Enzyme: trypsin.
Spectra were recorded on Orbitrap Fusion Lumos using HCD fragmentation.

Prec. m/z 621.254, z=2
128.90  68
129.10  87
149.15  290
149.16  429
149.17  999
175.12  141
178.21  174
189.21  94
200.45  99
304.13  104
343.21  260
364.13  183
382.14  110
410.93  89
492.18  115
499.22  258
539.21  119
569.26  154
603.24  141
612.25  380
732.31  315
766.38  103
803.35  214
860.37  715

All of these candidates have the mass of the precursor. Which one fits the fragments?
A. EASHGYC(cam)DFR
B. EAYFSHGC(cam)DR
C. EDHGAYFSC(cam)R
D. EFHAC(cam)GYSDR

C: EDHGAYFSC(cam)R.

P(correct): 99%
Labelled peaks: 175.12 (y1), 569.26 (y4), 732.31 (y5), 803.35 (y6), 860.37 (y7), 499.22 (y8++), 382.14 (b3), 364.13 (b3-H2O), 492.18 (b5-H2O), 612.25 (precursor-H2O++)